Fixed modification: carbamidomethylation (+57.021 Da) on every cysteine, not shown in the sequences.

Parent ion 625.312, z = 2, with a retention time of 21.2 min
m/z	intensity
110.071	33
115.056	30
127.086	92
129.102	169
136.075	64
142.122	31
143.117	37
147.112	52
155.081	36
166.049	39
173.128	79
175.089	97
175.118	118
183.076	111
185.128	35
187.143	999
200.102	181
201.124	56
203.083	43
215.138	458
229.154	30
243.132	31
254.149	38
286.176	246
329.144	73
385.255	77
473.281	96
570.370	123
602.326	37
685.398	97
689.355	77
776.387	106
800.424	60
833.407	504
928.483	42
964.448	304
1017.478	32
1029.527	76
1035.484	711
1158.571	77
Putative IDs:
#1 TIAMGSSEGLQR [near certain]
Modified residues: none
Molecular formula: C50H88N16O19S
Calculated monoisotopic mass: 1248.6132 Da
Matched intensity: 69%
Cleavages seen: 8 of 11
Observed mass: 1248.609 Da
Residues the ladder does not order: T1-I2, G9-Q11
Fragment ions:
| m/z | ion |
|---|---|
| 175.089 | internal AM-CO |
| 175.118 | y1+ |
| 185.128 | internal IA |
| 187.143 | a2+ |
| 203.083 | internal AM |
| 215.138 | b2+ |
| 286.176 | b3+ |
| 473.281 | y4+ |
| 602.326 | y5+ |
| 689.355 | y6+ |
| 776.387 | y7+ |
| 833.407 | y8+ |
| 964.448 | y9+ |
| 1017.478 | y10-H2O+ |
| 1035.484 | y10+ |

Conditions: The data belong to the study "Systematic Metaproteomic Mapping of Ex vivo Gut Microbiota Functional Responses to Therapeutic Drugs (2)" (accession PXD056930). Recorded for this sample: organism: human gut metagenome; material: feces (ex vivo cultured gut microbiota). The digestion used trypsin. Note that the data were acquired on Orbitrap Exploris 480 with HCD fragmentation.